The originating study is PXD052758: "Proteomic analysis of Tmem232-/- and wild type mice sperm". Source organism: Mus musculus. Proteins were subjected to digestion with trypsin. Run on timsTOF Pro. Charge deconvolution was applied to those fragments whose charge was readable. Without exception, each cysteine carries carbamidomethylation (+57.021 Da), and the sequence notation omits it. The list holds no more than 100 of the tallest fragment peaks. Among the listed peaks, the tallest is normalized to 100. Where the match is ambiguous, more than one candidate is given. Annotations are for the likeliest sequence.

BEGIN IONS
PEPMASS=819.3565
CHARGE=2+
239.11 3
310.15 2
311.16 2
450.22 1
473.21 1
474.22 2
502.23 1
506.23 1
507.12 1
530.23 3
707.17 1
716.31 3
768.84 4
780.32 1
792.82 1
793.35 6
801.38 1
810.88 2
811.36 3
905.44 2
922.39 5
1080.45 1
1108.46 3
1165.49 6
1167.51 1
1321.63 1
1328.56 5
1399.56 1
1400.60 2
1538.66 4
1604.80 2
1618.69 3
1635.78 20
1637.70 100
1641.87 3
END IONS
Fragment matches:
| m/z | ion |
|---|---|
| 793.35 | y7+ |
| 922.39 | y8+ |
| 1108.46 | y9+ |
| 1165.49 | y10+ |
| 1328.56 | y11+ |
| 768.84 | y13++ |
| 239.11 | b2+ |
| 310.15 | b3+ |
| 473.21 | b4+ |
| 530.23 | b5+ |
| 716.31 | b6+ |
| 1637.70 | prec+ |
Proposed sequence: THAYGWESEAAMER
How sure: confident, 99%
Chemical formula: C70H100N20O24S; Explained intensity: 70%; Backbone bonds with an ion: 7 of 13; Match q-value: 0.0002; From protein: Cysteine desulfurase (Nfs1, Q9Z1J3); Protein positions: 94-107; Organism: Mus musculus; Precursor neutral mass: 1636.698 Da; Order not fixed by the main ion series: S8-R14